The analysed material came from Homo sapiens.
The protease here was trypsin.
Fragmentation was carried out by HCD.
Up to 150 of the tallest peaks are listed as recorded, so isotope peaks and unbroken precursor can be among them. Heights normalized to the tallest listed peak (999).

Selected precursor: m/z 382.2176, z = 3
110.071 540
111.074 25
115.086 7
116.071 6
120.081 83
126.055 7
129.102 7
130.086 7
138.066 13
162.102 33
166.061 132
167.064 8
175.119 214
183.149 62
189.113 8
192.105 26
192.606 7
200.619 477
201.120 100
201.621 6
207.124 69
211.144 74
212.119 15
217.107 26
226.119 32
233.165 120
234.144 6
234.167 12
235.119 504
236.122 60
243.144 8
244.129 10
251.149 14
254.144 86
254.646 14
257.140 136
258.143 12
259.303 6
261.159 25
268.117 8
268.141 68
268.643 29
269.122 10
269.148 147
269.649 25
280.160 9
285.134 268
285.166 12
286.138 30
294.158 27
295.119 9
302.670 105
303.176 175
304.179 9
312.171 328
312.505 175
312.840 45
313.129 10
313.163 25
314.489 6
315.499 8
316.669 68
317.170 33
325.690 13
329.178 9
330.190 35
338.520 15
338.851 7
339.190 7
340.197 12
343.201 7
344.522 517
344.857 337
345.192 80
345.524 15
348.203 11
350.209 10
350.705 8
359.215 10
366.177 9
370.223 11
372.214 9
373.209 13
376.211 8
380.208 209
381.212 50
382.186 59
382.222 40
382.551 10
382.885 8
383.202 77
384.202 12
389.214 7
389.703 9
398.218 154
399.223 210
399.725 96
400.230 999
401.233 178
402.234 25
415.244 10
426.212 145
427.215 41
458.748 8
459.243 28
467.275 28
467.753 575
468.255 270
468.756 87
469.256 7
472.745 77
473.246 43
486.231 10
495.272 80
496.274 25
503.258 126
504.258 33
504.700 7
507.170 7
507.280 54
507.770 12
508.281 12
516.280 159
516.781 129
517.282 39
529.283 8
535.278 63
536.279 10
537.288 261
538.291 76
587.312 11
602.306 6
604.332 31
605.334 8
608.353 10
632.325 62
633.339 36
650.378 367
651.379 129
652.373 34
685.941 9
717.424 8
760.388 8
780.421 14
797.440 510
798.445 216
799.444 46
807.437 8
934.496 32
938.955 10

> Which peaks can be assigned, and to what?
175.119	y1 +R
303.176	y2 +Q
400.230	y3 +P
200.619	y3^2+
537.288	y4 +H
269.148	y4^2+
650.378	y5 +L
325.690	y5^2+
797.440	y6 +F
399.223	y6^2+
934.496	y7 +H
467.753	y7^2+
312.171	y7^3+
516.280	y8^2+ +P
344.522	y8^3+
211.144	b2 +LP
348.203	b3 +H
495.272	b4 +F
608.353	b5 +L
373.209	b6^2+ +H
285.166	y2-H2O
382.222	y3-H2O
192.105	y3-NH3^2+
780.421	y6-NH3
459.243	y7-NH3^2+
507.770	y8-NH3^2+
330.190	b3-H2O
183.149	a2
467.275	a4
376.211	parent-H2O^3+
207.124	int PH-CO
226.119	int PQ
233.165	int FL-CO
235.119	int PH
251.149	int LH
257.140	int HF-CO
261.159	int FL
285.134	int HF
382.186	int PHF
398.218	int HFL
535.278	int HFLH
632.325	int PHFLH
110.071	imm(H)
120.081	imm(F)
111.074	imm(H) isotope
192.606	y3-NH3^2+ isotope
201.120	y3^2+ isotope
201.621	y3^2+ 2nd isotope
234.167	int FL-CO isotope
236.122	int PH isotope
258.143	int HF-CO isotope
269.649	y4^2+ isotope
286.138	int HF isotope
304.179	y2 isotope
312.505	y7^3+ isotope
312.840	y7^3+ 2nd isotope
344.857	y8^3+ isotope
345.192	y8^3+ 2nd isotope
345.524	y8^3+ 3rd isotope
399.725	y6^2+ isotope
401.233	y3 isotope
402.234	y3 2nd isotope
468.255	y7^2+ isotope
468.756	y7^2+ 2nd isotope
469.256	y7^2+ 3rd isotope
496.274	b4 isotope
516.781	y8^2+ isotope
517.282	y8^2+ 2nd isotope
536.279	int HFLH isotope
538.291	y4 isotope
651.379	y5 isotope
798.445	y6 isotope
799.444	y6 2nd isotope

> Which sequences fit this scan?
#1 LPHFLHPQR	high